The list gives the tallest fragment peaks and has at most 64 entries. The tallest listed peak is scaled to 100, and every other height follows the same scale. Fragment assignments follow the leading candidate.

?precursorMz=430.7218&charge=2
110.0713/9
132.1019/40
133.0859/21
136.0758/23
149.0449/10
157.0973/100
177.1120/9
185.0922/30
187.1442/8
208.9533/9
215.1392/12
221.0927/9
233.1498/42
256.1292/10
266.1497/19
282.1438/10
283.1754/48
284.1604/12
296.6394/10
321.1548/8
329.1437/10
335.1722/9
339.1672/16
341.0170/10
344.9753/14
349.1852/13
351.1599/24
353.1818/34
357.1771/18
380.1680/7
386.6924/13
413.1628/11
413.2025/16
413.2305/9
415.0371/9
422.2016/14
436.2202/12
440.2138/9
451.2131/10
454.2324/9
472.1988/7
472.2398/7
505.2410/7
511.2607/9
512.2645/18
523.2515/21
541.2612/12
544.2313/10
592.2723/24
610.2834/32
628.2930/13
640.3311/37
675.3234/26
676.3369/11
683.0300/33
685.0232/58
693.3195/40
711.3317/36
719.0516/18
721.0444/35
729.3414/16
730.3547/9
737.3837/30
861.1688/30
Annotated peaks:
132.1019	y1
233.1498	y2
185.0922	b2
282.1438	b3
353.1818	b4
440.2138	b5
541.2612	b6
628.2930	b7
729.3414	b8
215.1392	y2-H2O
335.1722	b4-H2O
523.2515	b6-H2O
610.2834	b7-H2O
711.3317	b8-H2O
157.0973	a2
256.1292	internal-PAS
266.1497	internal-PPA
357.1771	internal-PAST
454.2324	internal-PPAST
What it could be: {"SPPASTSTL": "99%"}
Molecular formula: C36H61N9O15; Theoretical neutral mass: 859.4287 Da; Share of listed intensity explained: 38%; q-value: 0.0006; Order not shown by the fragments: S1-P2

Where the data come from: Sample origin: Homo sapiens. Experimental condition: material: primary tumor tissue (colon); clinical group: mucinous adenocarcinoma; extract: HLA class I peptides (W6/32 immunoprecipitation). No protease was used to prepare these peptides. Which instrument? Orbitrap Ascend.